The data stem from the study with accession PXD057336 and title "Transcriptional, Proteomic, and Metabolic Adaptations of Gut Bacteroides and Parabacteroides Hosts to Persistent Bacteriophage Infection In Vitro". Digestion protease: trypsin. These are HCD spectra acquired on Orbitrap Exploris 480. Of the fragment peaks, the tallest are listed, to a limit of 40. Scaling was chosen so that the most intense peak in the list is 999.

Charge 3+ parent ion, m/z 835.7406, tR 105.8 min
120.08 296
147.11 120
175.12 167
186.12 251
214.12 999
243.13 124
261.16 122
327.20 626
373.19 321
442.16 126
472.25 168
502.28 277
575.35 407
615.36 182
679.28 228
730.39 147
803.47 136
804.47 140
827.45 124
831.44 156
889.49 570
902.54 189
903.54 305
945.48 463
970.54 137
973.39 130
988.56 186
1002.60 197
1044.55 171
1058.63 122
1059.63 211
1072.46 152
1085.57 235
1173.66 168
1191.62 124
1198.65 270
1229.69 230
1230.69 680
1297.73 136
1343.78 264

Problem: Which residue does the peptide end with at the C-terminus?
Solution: R, that is, arginine.

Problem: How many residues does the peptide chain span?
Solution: Residues: 23.

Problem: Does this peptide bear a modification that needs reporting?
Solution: No modifications to list.

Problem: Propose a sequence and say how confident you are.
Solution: {"NVNSDGSNNAVIEFVNTDLPVMR": "almost certain"}

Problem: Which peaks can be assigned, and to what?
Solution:
- y1, 175.12
- y4, 502.28
- y5, 615.36
- y6, 730.39
- y7, 831.44
- y8, 945.48
- y9, 1044.55
- y10, 1191.62
- b2, 214.12
- b10, 973.39
- b11, 1072.46
- y4-NH3^2, 243.13
- a2, 186.12
- imm F, 120.08
Likely co-fragmented peptide: VNIIGNGVVLDPALFK (2+), giving y1 147.11, b3 327.20, y5 575.35, y7 803.47, y8 902.54, y12 1229.69